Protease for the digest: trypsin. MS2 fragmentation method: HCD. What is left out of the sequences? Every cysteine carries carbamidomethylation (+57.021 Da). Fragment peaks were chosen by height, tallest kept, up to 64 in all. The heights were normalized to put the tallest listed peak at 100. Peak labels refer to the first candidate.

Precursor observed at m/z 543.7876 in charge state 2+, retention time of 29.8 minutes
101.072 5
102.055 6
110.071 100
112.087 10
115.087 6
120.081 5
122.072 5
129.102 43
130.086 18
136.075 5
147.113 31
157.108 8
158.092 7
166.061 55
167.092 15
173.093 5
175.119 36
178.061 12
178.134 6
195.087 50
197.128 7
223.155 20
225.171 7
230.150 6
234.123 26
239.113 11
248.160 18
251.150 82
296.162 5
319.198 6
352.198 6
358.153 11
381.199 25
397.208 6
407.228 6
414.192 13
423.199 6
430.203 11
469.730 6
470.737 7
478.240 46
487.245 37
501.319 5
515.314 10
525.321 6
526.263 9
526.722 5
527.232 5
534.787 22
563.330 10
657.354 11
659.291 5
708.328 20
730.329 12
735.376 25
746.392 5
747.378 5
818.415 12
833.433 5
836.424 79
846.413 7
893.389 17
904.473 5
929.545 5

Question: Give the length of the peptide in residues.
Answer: Residue count: 9.

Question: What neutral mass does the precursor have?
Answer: 1085.561 Da = 2 × (m/z − 1.00728).

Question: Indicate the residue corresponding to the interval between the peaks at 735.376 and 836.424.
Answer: Taking the difference yields 101.048, in agreement with threonine (T), residue mass 101.048.

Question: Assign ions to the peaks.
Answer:
  147.113 y1 +K
  407.228 y3 +PY
  563.330 y4 +R
  735.376 y6 +GD
  836.424 y7 +T
  487.245 y8++ +H
  251.150 b2 +IH
  352.198 b3 +T
  470.737 b8++
  129.102 y1-H2O
  130.086 y1-NH3
  818.415 y7-H2O
  478.240 y8-H2O++
  223.155 a2
  534.787 parent-H2O++
  239.113 HT internal
  430.203 TGDR internal
  110.071 imm(H)
  112.087 imm(R-NH3)
  136.075 imm(Y)

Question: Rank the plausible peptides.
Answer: {"IHTGDRPYK": "99%"}

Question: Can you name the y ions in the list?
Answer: y1, y3, y4, y6, y7 and y8.

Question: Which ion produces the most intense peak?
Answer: The m/z 110.071 peak is imm(H), meaning the immonium ion of histidine.

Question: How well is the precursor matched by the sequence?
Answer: The expected m/z is 543.7882, making the error -1.1 ppm.